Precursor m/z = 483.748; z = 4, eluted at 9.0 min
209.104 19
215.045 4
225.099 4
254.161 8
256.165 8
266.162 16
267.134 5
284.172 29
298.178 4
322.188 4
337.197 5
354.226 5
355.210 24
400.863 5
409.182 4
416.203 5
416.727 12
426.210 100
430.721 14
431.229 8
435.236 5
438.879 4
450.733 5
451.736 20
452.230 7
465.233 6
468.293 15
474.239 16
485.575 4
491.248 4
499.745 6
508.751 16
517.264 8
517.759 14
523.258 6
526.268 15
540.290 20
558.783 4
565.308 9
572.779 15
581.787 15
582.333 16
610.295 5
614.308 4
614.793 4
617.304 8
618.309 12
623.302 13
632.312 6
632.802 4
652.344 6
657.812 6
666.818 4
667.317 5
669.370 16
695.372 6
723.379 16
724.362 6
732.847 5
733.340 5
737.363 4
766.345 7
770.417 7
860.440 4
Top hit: RPGDPK[Lactyl]HSSQTSNLAHK 75%; or anything else 25%
Observed mass: 1930.963 Da
Identified fragments: 284.172 -> y2, 355.210 -> y3, 468.293 -> y4, 582.333 -> y5, 669.370 -> y6, 770.417 -> y7, 254.161 -> b2, 426.210 -> b4, 523.258 -> b5, 723.379 -> b6, 860.440 -> b7, 430.721 -> b7(2+), 474.239 -> b8(2+), 517.759 -> b9(2+), 581.787 -> b10(2+), 632.312 -> b11(2+), 732.847 -> b13(2+), 266.162 -> y2-H2O, 337.197 -> y3-H2O, 565.308 -> y5-NH3, 652.344 -> y6-NH3, 409.182 -> b4-NH3, 465.233 -> b8-H2O(2+), 508.751 -> b9-H2O(2+), 572.779 -> b10-H2O(2+), 623.302 -> b11-H2O(2+), 666.818 -> b12-H2O(2+), 667.317 -> b12-NH3(2+), 209.104 -> internal AH, 225.099 -> internal HS, 298.178 -> internal PK[Lactyl], 322.188 -> internal LAH, 435.236 -> internal PK[Lactyl]H, 737.363 -> internal PK[Lactyl]HSSQ

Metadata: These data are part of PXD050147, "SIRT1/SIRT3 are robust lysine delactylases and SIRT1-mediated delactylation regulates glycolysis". In terms of species, the sample is from Homo sapiens. The sample: strain: HepG2; material: cells; health: hepatoblastoma; genotype: SIRT1 knockout; extract: lysine lactylation peptide enrichment (pan anti-Kla). Protease: trypsin. Which instrument and fragmentation? Q Exactive HF and HCD.